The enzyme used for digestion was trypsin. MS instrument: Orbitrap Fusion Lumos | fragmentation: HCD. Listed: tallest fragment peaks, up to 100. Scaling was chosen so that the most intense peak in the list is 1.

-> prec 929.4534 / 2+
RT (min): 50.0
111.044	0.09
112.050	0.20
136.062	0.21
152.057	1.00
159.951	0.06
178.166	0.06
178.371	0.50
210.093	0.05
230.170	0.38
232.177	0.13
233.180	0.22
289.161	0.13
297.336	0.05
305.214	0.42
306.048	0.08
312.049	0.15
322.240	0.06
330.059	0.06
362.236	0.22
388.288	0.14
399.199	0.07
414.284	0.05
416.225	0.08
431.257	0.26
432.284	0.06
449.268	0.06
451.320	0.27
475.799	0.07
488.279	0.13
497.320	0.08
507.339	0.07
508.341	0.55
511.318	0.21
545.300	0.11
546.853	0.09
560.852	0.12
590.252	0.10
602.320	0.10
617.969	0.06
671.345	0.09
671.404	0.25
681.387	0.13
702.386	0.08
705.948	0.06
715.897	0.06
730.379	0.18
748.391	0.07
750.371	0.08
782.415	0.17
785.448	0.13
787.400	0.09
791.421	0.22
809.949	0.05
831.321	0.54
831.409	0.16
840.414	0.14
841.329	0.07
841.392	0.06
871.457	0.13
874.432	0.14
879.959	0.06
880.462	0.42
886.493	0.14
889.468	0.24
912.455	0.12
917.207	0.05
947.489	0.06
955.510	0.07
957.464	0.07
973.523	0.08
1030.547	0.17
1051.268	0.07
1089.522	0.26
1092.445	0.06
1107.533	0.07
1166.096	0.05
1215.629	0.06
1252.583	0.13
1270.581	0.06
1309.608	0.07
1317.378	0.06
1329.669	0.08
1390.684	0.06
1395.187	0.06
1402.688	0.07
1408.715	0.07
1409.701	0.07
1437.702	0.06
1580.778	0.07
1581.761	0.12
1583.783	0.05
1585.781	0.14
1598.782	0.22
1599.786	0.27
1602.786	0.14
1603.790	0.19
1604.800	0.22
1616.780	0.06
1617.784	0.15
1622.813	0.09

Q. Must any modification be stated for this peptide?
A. Yes, it is modified: a TMTpro tag on the N-terminus, phosphorylation on S2 and a TMTpro tag on K13.

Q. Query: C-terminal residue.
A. Lysine, symbol K.

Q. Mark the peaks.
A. y1 451.32, y2 508.34, y3 671.40, y4 785.45, y5 886.49, y6 973.52, y7 1030.55, y9 1215.63, y11 1329.67, b1 362.24, y6-H2O 955.51, b2-H3PO4 431.26, b3-H3PO4 488.28, b4-H3PO4 545.30, b5-H3PO4 602.32, b6-H3PO4 730.38, b7-H3PO4 787.40, b8-H3PO4 874.43, b10-H3PO4 1089.52, b11-H3PO4 1252.58, b12-H3PO4 1309.61, precursor-H3PO4 2+ 880.46, whole tag 305.21

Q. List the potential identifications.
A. (tmtpro)-GS(ph)GGGQGSTNYGK(tmtpro), 0.99

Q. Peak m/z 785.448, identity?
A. Ion y4 is the peak at m/z 785.448: the last 4 residues (NYGK), charge 1+.